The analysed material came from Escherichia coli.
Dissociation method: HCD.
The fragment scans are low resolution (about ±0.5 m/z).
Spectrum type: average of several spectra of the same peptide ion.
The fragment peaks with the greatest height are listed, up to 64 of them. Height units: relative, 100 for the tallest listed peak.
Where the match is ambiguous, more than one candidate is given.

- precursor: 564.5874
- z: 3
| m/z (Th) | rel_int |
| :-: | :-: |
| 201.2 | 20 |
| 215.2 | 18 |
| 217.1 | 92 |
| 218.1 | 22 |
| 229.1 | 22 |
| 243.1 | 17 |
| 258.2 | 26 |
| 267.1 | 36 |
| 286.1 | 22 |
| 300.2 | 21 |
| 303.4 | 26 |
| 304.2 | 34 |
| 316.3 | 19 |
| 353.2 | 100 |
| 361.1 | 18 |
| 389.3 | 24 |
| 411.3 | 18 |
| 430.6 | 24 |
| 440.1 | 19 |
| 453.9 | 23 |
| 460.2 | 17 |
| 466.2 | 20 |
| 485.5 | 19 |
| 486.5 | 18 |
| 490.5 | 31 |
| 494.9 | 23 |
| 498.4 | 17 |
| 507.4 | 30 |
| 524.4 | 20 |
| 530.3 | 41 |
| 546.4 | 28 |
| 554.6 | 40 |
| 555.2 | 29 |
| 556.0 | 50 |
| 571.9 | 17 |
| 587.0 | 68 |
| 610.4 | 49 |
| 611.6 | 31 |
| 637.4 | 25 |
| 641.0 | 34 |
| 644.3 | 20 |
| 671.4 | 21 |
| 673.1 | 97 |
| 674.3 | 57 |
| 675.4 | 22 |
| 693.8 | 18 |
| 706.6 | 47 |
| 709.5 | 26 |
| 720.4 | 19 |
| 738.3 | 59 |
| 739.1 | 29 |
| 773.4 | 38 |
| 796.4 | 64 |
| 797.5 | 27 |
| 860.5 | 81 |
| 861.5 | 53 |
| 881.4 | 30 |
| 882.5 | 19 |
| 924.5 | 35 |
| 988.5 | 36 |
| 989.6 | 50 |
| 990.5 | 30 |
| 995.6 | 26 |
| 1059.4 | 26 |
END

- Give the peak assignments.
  {"b2": 217.1, "b9++": 460.2, "y8++": 494.9, "y9++": 530.3, "y10++": 587.0, "y11++": 644.3, "y12++": 673.1, "y5": 674.3, "y5 isotope": 675.4, "y13++": 738.3, "y6": 773.4, "y7": 860.5, "y7 isotope": 861.5, "y8": 988.5, "y9": 1059.4}

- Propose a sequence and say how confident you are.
  SEMGDLAQSVSHM(+15.99)QR
Assignment confidence: almost certain, 99%

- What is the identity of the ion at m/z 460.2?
  m/z 460.2 is b9++: the first 9 residues (SEMGDLAQS), charge 2+.